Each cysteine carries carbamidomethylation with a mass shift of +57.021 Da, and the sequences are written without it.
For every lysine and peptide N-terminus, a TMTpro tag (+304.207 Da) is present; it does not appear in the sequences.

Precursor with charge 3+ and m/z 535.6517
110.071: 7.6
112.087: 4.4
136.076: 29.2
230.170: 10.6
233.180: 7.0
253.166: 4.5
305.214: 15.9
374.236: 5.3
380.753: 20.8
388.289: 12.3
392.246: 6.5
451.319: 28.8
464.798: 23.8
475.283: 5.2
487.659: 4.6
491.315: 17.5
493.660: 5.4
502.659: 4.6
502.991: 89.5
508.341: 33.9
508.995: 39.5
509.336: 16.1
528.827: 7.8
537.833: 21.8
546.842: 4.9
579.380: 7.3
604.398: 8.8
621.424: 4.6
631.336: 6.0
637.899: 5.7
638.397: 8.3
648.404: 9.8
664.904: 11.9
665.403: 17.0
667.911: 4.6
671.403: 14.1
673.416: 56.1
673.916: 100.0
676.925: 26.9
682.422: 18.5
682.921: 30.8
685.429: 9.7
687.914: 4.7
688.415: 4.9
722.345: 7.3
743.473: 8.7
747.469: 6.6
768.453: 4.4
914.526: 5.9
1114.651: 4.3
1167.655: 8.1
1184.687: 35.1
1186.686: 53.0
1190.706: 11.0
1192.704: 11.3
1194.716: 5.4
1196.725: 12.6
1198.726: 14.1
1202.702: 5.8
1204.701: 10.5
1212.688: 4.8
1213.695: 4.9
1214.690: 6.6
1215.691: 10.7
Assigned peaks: 451.319 y1 +K, 579.380 y2 +Q, 1213.695 y7, 392.246 b1 +S, 491.315 b2 +V, 604.398 b3 +L, 380.753 b4^2 +R, 648.404 y3-H3PO4, 747.469 y4-H3PO4, 374.236 y4-H3PO4^2, 743.473 b4-NH3, 464.798 b6-H3PO4^2, 528.827 b7-H3PO4^2, 502.991 precursor-H3PO4^3, 112.087 imm R-NH3, 305.214 intact tag, 1214.690 y7 iso1
Best hit: SVLRVS(+79.97)QK, very high, 99%
PTMs: phosphorylation on S6; Molecular formula: C55[13C]14H124N15[15N]4O21P; Monoisotopic mass: 1603.9308 Da; Precursor error: +1.5 ppm; Matched intensity: 27%; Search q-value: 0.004; Organism: Homo sapiens; Observed mass: 1603.933 Da; Stretches of unproven order: V5-S6

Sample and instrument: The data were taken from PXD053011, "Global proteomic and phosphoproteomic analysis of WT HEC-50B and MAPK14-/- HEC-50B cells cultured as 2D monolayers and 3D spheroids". The sample was obtained from Homo sapiens. The sample: strain: HEC-50B; material: cells; time: 12 days culture; extract: phosphopeptides (Fe-NTA enrichment); mixed conditions: wild type and MAPK14 knockout, 2D monolayer and 3D spheroid; fraction: 1. The peptides result from digestion with trypsin. The mass spectrometer used was Orbitrap Exploris 480, with HCD as the fragmentation method.